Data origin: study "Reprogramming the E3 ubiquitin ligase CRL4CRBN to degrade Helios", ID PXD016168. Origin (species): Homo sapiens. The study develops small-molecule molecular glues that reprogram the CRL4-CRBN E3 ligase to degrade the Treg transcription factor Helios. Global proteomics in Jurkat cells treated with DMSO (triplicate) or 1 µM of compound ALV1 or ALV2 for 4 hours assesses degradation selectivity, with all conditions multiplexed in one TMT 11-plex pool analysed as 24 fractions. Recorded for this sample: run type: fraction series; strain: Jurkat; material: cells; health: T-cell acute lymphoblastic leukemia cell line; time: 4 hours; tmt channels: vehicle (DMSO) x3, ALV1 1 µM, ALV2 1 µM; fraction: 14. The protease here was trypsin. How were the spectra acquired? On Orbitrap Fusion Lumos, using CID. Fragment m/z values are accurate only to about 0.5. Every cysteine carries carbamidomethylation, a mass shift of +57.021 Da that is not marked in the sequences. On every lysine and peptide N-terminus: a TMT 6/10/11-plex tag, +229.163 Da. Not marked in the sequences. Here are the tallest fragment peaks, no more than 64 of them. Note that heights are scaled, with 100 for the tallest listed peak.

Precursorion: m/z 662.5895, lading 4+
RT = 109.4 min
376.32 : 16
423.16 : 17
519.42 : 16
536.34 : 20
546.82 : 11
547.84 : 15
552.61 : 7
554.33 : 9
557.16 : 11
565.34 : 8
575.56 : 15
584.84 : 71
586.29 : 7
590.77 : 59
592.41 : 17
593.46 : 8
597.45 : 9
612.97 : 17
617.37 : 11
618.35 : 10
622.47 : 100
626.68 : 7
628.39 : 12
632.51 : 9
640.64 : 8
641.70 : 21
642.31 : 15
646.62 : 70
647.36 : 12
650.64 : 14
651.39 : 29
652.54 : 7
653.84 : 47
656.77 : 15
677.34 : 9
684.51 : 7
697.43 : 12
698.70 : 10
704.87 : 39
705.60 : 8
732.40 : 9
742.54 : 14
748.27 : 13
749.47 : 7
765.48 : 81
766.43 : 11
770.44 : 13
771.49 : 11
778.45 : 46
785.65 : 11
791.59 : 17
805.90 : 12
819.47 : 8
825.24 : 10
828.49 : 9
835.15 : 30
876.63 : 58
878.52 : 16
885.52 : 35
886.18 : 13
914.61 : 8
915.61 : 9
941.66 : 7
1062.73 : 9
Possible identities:
1) HQPDHPDLLTGDLTLNDIM(ox)TR	confident, 99%
Chemical formula: C110[13C]4H184N31[15N]O38S; Theoretical neutral mass: 2646.3275 Da; Protein's organism: Homo sapiens; Measured neutral mass: 2646.329 Da
Identified fragments:
376.32 : 16 <n/a>
423.16 : 17 <y3 or b5^2+>
519.42 : 16 <n/a>
536.34 : 20 <y4>
546.82 : 11 <y9^2+>
547.84 : 15 <n/a>
552.61 : 7 <n/a>
554.33 : 9 <n/a>
557.16 : 11 <n/a>
565.34 : 8 <n/a>
575.56 : 15 <n/a>
584.84 : 71 <n/a>
586.29 : 7 <n/a>
590.77 : 59 <b14^3+>
592.41 : 17 <b3>
593.46 : 8 <b3 iso1>
597.45 : 9 <n/a>
612.97 : 17 <n/a>
617.37 : 11 <n/a>
618.35 : 10 <n/a>
622.47 : 100 <n/a>
626.68 : 7 <n/a>
628.39 : 12 <n/a>
632.51 : 9 <n/a>
640.64 : 8 <n/a>
641.70 : 21 <n/a>
642.31 : 15 <n/a>
646.62 : 70 <n/a>
647.36 : 12 <n/a>
650.64 : 14 <n/a>
651.39 : 29 <y5>
652.54 : 7 <y5 iso1>
653.84 : 47 <n/a>
656.77 : 15 <n/a>
677.34 : 9 <n/a>
684.51 : 7 <n/a>
697.43 : 12 <n/a>
698.70 : 10 <n/a>
704.87 : 39 <b17^3+>
705.60 : 8 <n/a>
732.40 : 9 <n/a>
742.54 : 14 <n/a>
748.27 : 13 <n/a>
749.47 : 7 <n/a>
765.48 : 81 <y6>
766.43 : 11 <y6 iso1>
770.44 : 13 <n/a>
771.49 : 11 <n/a>
778.45 : 46 <b12^2+>
785.65 : 11 <n/a>
791.59 : 17 <n/a>
805.90 : 12 <n/a>
819.47 : 8 <n/a>
825.24 : 10 <n/a>
828.49 : 9 <n/a>
835.15 : 30 <b13^2+>
876.63 : 58 <b14-H2O^2+>
878.52 : 16 <y7>
885.52 : 35 <b14^2+>
886.18 : 13 <n/a>
914.61 : 8 <n/a>
915.61 : 9 <n/a>
941.66 : 7 <b6>
1062.73 : 9 <n/a>